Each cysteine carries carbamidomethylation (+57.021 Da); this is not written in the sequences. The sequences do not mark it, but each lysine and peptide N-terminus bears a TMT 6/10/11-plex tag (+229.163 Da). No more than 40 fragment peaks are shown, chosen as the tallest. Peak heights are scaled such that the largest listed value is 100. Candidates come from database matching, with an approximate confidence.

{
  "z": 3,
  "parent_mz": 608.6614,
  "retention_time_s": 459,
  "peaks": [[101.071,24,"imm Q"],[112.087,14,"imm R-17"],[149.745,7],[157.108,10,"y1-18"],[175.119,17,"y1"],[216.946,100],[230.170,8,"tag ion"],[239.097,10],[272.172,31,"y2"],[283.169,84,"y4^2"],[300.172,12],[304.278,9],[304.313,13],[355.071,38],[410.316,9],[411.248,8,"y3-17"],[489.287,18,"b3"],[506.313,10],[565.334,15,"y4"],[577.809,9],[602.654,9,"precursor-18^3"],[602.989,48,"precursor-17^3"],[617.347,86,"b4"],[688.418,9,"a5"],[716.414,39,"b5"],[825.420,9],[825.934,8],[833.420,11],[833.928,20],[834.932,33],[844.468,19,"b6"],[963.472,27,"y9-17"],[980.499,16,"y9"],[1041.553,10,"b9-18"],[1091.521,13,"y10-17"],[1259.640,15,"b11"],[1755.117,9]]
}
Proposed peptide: GTTQVQGGTAEHRPR (high)
Modified residues: only the fixed ones
Monoisotopic mass: 1822.9601 Da
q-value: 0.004
Measured neutral mass: 1822.962 Da

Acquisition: Species sampled: Rattus norvegicus. The sample: material: adenohypophysis; multiplexed conditions: negative control and GnRH (gonadorelin) treated. The digesting enzyme was trypsin. Fragmentation: HCD; instrument: Q Exactive HF.